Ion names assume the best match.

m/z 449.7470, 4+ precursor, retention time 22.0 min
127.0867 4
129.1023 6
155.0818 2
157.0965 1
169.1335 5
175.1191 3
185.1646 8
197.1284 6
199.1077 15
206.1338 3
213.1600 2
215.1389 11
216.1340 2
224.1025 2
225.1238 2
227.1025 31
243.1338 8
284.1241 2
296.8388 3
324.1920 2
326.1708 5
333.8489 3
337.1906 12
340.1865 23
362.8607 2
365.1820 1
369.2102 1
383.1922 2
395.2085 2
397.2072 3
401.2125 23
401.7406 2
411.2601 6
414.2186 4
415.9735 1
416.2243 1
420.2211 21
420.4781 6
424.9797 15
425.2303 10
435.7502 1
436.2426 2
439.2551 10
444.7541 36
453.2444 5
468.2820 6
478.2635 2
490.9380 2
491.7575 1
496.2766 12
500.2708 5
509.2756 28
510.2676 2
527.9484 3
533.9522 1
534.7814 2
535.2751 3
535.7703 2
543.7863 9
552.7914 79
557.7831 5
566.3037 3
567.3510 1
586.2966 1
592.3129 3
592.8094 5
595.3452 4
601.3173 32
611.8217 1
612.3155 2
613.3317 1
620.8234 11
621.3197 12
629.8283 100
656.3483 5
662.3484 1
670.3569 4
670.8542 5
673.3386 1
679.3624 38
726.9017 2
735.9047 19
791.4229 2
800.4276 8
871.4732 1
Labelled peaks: 175.1191 is y1 +R, 420.2211 is y4 +GTS, 337.1906 is y6++ +PR, 444.7541 is y8++ +SK, 296.8388 is y8+++, 509.2756 is y9++ +E, 552.7914 is y10++ +S, 601.3173 is y11++ +P, 401.2125 is y11+++, 629.8283 is y12++ +G, 679.3624 is y13++ +V, 453.2444 is y13+++, 735.9047 is y14++ +L, 490.9380 is y14+++, 800.4276 is y15++ +E, 533.9522 is y15+++, 566.3037 is y16+++ +P, 424.9797 is y16++++, 197.1284 is b2 +VP, 326.1708 is b3 +E, 439.2551 is b4 +L, 595.3452 is b6 +VG, 656.3483 is y6-NH3, 871.4732 is y8-NH3, 435.7502 is y8-H2O++, 436.2426 is y8-NH3++, 500.2708 is y9-H2O++, 543.7863 is y10-H2O++, 592.3129 is y11-H2O++, 592.8094 is y11-NH3++, 620.8234 is y12-H2O++, 621.3197 is y12-NH3++, 670.3569 is y13-H2O++, 670.8542 is y13-NH3++, 726.9017 is y14-H2O++, 791.4229 is y15-H2O++, 169.1335 is a2, 411.2601 is a4, 567.3510 is a6, 127.0867 is int. GP-CO, 129.1023 is int. VG-CO, 155.0818 is int. GP, 157.0965 is int. VG, 185.1646 is int. LV-CO, 199.1077 is int. PE-CO, 213.1600 is int. LV, 215.1389 is int. EL-CO, 216.1340 is int. SK, 225.1238 is int. EL-H2O, 227.1025 is int. PE, 243.1338 is int. EL, 340.1865 is int. PEL, 496.2766 is int. PELVG, 425.2303 is y16++++ isotope
Best match: VPELVGPSESKPRGTSR 99%
PTMs: none
Molecular formula: C76H130N24O26
Intensity explained: 90%
Cleavages seen: 12 of 16
Neutral mass: 1794.959 Da
Stretches of unproven order: S10-K11, P12-R13, G14-S16

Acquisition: Fragmented using HCD. Source: synthetic peptides.